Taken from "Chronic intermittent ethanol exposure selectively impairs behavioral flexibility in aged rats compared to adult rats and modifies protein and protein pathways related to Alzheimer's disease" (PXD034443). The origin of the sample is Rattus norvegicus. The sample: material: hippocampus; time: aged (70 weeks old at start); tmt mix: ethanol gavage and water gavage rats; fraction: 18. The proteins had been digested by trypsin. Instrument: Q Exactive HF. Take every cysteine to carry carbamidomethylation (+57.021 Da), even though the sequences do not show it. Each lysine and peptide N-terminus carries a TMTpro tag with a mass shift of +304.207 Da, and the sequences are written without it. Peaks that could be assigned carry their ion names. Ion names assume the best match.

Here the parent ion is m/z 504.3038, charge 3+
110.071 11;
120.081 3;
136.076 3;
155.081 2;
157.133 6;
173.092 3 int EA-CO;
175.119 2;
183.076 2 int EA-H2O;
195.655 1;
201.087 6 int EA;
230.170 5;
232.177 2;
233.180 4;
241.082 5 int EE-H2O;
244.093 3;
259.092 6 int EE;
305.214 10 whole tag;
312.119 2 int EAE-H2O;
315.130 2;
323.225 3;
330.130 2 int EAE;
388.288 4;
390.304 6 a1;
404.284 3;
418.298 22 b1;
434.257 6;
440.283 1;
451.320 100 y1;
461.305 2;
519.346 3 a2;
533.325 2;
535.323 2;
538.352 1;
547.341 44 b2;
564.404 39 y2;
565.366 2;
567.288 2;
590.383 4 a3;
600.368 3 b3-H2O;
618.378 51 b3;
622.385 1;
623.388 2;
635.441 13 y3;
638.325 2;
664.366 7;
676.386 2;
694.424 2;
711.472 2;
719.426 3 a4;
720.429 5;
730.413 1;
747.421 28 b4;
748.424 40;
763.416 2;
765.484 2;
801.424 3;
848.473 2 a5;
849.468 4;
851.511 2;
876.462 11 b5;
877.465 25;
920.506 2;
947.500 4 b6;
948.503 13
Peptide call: IEAEEAIK, very high, 99%
PTMs: only the fixed ones | Formula: C55[13C]14H117N11[15N]4O21 | Theoretical neutral mass: 1509.8900 Da | Error: -0.3 ppm | Intensity explained: 66% | Bonds covered: 7 of 7 | Precursor neutral mass: 1509.890 Da | Stretches of unproven order: none